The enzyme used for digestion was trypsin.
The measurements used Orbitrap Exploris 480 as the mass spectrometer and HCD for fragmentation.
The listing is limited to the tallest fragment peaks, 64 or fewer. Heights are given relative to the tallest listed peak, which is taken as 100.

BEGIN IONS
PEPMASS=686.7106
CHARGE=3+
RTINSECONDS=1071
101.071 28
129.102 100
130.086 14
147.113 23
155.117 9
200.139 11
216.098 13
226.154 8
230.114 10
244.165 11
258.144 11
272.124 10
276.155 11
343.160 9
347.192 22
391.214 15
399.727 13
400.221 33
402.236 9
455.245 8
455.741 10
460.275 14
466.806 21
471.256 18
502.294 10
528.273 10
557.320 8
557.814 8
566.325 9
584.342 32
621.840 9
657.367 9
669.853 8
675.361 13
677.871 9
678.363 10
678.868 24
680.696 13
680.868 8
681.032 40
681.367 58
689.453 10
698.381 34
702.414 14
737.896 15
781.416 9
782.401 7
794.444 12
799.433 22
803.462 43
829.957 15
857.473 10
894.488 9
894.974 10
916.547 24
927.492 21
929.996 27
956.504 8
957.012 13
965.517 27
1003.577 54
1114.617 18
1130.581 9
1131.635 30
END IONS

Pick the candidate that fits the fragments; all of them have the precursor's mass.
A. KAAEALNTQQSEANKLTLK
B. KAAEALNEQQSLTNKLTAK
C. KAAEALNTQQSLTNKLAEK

Answer: C

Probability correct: 0.99
Fragment assignments: 147.113 y1, 276.155 y2, 347.192 y3, 460.275 y4, 702.414 y6, 803.462 y7, 402.236 y7++, 916.547 y8, 1003.577 y9, 502.294 y9++, 1131.635 y10, 566.325 y10++, 680.868 y12++, 737.896 y13++, 794.444 y14++, 829.957 y15++, 894.488 y16++, 929.996 y17++, 965.517 y18++, 200.139 b2, 400.221 b4, 471.256 b5, 584.342 b6, 698.381 b7, 799.433 b8, 927.492 b9, 528.273 b10++, 678.868 b13++, 956.504 b18++, 129.102 y1-H2O, 130.086 y1-NH3, 258.144 y2-H2O, 1114.617 y10-NH3, 557.320 y10-H2O++, 557.814 y10-NH3++, 621.840 y11-NH3++, 957.012 y18-NH3++, 781.416 b8-H2O, 782.401 b8-NH3, 391.214 b8-H2O++, 455.245 b9-H2O++, 455.741 b9-NH3++, 669.853 b13-H2O++, 681.032 precursor-NH3+++, 216.098 int NT, 230.114 int TQ, 272.124 int AAE, 343.160 int AAEA, 101.071 imm(Q), 681.367 precursor-NH3+++ isotope